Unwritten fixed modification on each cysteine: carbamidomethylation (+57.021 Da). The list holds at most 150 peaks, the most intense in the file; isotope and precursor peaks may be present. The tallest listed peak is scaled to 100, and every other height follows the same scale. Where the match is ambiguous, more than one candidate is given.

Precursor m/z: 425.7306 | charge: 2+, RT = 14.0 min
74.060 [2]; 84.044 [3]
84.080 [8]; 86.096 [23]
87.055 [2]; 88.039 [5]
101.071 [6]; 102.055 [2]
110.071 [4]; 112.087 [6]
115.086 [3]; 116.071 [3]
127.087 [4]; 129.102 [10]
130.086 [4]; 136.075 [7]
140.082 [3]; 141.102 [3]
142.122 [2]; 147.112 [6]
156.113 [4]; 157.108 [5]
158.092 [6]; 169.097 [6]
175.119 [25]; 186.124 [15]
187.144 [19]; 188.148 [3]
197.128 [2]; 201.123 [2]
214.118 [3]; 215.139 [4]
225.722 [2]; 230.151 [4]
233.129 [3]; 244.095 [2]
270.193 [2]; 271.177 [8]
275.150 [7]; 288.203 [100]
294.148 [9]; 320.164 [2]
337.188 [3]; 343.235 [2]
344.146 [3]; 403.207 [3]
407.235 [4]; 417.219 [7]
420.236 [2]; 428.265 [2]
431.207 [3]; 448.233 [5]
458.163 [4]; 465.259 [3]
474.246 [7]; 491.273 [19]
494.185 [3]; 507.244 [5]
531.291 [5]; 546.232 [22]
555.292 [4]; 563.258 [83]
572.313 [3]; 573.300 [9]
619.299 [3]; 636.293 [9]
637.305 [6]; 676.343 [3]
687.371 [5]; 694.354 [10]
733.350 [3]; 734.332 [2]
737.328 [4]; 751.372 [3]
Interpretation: RYGADLR 99%
Modifications: none
Monoisotopic mass: 849.4457 Da
Precursor mass error: +1.1 ppm
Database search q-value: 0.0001
Species: Toxoplasma gondii
Observed mass: 849.447 Da
Peak identities: 175.119 [y1], 288.203 [y2], 531.291 [y5], 694.354 [y6], 448.233 [b4], 563.258 [b5], 676.343 [b6], 157.108 [y1-H2O], 158.092 [y1-NH3], 270.193 [y2-H2O], 271.177 [y2-NH3], 431.207 [b4-NH3], 546.232 [b5-NH3], 420.236 [a4], 417.219 [parent-NH3++], 244.095 [int GAD], 86.096 [Imm-L/I], 88.039 [Imm-D], 112.087 [Imm-R-NH3], 136.075 [Imm-Y]

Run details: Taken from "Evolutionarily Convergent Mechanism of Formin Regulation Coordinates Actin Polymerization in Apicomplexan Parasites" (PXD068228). The sample derives from Toxoplasma gondii ME49. Bead-bound proteins boiled in reducing buffer, partly separated on 12% Bis-Tris gel, Coomassie-stained, excised, reduced, alkylated, trypsin-digested in gel; 2 h C18 nanoLC on Orbitrap Eclipse, data-dependent HCD MS2. The sample: strain: ME49; extract: in-gel tryptic digest. Cleavage enzyme: trypsin. Mass spectrometer used: Orbitrap Eclipse.